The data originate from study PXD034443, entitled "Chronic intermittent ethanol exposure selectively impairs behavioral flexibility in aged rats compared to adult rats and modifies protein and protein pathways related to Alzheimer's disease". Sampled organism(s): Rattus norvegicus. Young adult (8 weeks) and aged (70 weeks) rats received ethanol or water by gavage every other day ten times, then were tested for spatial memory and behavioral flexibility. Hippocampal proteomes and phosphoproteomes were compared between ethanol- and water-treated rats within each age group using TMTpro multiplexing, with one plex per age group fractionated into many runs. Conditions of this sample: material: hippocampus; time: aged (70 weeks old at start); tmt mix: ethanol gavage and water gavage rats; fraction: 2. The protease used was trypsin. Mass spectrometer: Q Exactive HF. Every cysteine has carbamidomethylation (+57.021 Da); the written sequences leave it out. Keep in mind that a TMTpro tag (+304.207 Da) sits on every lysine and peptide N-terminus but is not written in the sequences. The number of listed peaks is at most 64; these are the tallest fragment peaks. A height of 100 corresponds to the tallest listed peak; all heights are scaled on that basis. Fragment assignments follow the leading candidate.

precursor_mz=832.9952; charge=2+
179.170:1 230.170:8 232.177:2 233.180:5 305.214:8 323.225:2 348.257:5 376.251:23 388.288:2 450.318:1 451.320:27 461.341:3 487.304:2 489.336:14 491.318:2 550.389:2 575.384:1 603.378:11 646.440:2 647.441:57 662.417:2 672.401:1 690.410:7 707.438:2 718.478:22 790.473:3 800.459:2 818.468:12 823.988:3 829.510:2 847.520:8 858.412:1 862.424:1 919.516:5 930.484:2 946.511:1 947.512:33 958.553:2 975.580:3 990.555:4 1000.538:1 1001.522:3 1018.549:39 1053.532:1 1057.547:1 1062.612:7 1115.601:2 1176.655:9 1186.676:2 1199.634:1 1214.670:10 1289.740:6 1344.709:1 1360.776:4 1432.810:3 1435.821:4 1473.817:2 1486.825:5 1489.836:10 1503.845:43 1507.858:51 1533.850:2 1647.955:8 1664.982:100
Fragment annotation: 451.320 y1 +K, 550.389 y2 +V, 647.441 y3 +P, 718.478 y4 +A, 847.520 y5 +E, 975.580 y6 +Q, 1062.612 y7 +S, 1176.655 y8 +N, 1289.740 y9 +I, 376.251 b1 +A, 489.336 b2 +I, 603.378 b3 +N, 690.410 b4 +S, 818.468 b5 +Q, 947.512 b6 +E, 1018.549 b7 +A, 1115.601 b8 +P, 1214.670 b9 +V, 829.510 y5-H2O, 958.553 y6-NH3, 672.401 b4-H2O, 800.459 b5-H2O, 930.484 b6-NH3, 1000.538 b7-H2O, 1001.522 b7-NH3, 348.257 a1, 461.341 a2, 575.384 a3, 662.417 a4, 790.473 a5, 919.516 a6, 990.555 a7, 1186.676 a9, 823.988 prec-H2O^2, 1664.982 prec, 305.214 cleaved tag
Best match: AINSQEAPVK
Confidence: 99%
Close rivals: n/a
Modified residues: only the fixed ones; Molecular formula: C61[13C]14H127N15[15N]4O22; Calculated monoisotopic mass: 1663.9754 Da; Mass error: +0.3 ppm; Matched intensity: 72%; Bonds covered: 9 of 9; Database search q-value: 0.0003